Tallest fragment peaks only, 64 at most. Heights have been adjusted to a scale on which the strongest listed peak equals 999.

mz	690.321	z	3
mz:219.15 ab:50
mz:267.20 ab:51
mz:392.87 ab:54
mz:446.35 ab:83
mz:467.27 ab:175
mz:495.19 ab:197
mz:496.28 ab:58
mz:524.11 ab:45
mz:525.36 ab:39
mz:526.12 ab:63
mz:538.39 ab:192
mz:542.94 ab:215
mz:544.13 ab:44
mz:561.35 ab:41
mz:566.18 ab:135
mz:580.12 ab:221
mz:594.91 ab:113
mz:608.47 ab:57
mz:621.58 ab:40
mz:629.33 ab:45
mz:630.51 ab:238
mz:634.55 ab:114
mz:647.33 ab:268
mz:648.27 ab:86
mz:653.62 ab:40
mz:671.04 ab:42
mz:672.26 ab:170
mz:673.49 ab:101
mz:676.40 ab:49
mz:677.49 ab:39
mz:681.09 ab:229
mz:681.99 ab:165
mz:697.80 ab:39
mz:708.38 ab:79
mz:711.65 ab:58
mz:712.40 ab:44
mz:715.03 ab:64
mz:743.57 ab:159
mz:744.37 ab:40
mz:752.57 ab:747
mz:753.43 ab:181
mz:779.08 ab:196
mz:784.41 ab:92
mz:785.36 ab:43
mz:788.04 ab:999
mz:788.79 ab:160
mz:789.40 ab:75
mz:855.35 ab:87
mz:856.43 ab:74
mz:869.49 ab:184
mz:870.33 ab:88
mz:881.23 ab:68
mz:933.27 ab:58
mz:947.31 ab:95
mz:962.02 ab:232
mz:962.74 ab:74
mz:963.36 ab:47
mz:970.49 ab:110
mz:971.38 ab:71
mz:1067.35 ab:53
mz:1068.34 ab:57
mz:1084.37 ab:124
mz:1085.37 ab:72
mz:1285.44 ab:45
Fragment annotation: 647.33 y6, 784.41 y7, 947.31 y8, 538.39 y9(2+), 594.91 y10(2+), 630.51 y11(2+), 752.57 y13(2+), 788.04 y14(2+), 869.49 y15(2+), 580.12 y15(3+), 495.19 b4, 566.18 b5, 681.09 b6, 881.23 b8, 1285.44 b11, 962.02 b17(2+), 629.33 y6-H2O, 743.57 y13-H2O(2+), 779.08 y14-H2O(2+), 970.49 y17-H2O(2+), 634.55 y16(3+) or b11-H2O(2+), 496.28 b4 isotope, 648.27 y6 isotope, 785.36 y7 isotope
Peptide call: [Gln->pyro-Glu]-QGYYADEAIKYHGTVQDK
Estimated probability: 0.90
Chemical formula: C93H133N23O31
Theoretical neutral mass: 2067.9538 Da
Intensity explained: 61%
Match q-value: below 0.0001
Taxon: Bemisia tabaci
Observed mass: 2067.941 Da
Residues whose order the peaks leave open: Q1-Y3, G13-D17

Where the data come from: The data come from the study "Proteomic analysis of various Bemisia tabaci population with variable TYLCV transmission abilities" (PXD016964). The material is from Bemisia tabaci. Sample conditions: material: whole adult insects; medium: cotton seedlings. The proteins were cleaved with trypsin. Tandem mass spectra were obtained on LTQ Orbitrap Velos. MS2 resolution: low (0.5 m/z tolerance).